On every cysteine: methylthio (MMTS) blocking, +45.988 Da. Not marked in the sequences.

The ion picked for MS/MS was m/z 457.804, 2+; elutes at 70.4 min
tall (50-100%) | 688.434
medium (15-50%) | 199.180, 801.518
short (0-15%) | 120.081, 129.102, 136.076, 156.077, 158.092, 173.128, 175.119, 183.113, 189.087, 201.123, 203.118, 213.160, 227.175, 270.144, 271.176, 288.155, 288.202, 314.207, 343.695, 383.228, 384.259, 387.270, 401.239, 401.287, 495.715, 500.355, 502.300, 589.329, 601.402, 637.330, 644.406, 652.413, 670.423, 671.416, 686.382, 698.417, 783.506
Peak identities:
mz,ion
158.092,y1-NH3
173.128,int(LS-CO)
175.119,y1
183.113,int(LS-H2O)
189.087,int(ST)
199.180,a2
201.123,int(LS)
213.160,int(VL)
227.175,b2
270.144,int(STV-H2O)
271.176,y2-NH3
288.155,int(STV)
288.202,y2
314.207,b3
384.259,y3-NH3
401.239,int(LSTV)
401.287,y3
500.355,y4
601.402,y5
670.423,y6-H2O
688.434,y6
783.506,y7-H2O
801.518,y7
Candidate: ILSTVLIR (0.99)
Modifications: none
Molecular formula: C42H79N11O11
Matched intensity: 83%
Bonds covered: 7 of 7
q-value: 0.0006

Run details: Sampled organism(s): Marchantia polymorpha. Digestion of the proteins employed trypsin. Acquired on Orbitrap Exploris 480 with HCD.